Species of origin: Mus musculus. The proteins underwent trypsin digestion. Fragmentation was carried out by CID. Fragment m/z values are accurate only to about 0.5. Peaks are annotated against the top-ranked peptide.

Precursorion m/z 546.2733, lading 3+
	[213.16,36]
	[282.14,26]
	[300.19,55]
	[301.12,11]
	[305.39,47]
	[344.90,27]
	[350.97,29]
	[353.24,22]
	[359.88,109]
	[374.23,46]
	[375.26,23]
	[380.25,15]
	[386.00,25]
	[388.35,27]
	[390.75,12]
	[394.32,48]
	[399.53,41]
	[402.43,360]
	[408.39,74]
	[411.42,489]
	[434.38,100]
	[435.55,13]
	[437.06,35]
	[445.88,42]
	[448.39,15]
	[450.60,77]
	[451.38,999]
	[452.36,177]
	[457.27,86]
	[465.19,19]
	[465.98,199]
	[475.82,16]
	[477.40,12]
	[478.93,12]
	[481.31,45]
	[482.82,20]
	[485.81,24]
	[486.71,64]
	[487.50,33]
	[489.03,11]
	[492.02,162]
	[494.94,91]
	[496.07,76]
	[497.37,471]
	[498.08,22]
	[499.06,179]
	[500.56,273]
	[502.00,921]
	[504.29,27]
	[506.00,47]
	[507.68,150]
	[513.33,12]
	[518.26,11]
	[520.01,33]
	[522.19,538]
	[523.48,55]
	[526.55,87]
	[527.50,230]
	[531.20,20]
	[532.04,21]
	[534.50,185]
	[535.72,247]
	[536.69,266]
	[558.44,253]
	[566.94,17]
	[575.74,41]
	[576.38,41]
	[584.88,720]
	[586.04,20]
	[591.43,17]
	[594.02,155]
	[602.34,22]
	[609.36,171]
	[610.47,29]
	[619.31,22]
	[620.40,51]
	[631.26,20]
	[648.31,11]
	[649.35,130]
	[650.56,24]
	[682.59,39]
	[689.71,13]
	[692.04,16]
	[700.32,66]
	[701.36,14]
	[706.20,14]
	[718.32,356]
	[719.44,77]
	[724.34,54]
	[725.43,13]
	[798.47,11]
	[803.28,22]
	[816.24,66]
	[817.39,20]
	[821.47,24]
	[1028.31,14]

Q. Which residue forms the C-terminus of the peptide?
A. Lysine, written K.

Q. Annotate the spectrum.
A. y1 +K(tmtpro) (451.38), y2 +A (522.19), y3 +S (609.36), y4 +D (724.34), y5 +P (821.47), y5++ (411.42), y6++ +S(ph) (494.94), y8++ +SQ (602.34), b3 +(tmtpro)-ESQ (649.35), b4 +S(ph) (816.24), b5++ +P (457.27), b7++ +DS (558.44), y5-H2O++ (402.43), y6-H3PO4++ (445.88), b4-H3PO4 (718.32), b4-H3PO4++ (359.88), b6-H3PO4++ (465.98), b8-H2O++ (584.88), b1 or y1-NH3 (434.38), b8++ or y8-NH3++ (594.02), y1 isotope (452.36), y3 isotope (610.47), b4-H3PO4 isotope (719.44), y4 isotope (725.43), b4 isotope (817.39)

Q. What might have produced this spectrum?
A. (tmtpro)-ESQS(ph)PDSAK(tmtpro)
Posterior probability: 85%
Alternatives: (tmtpro)-ES(ph)QSPDSAK(tmtpro) (10%)
Localization is not certain.

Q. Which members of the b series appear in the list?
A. b3, b4, b5 and b7.

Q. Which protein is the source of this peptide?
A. Isoform 5 of Sorbin and SH3 domain-containing protein 2 (Sorbs2, Q3UTJ2-5), residues 37 to 45; the same sequence is also encoded elsewhere (other genes: 2).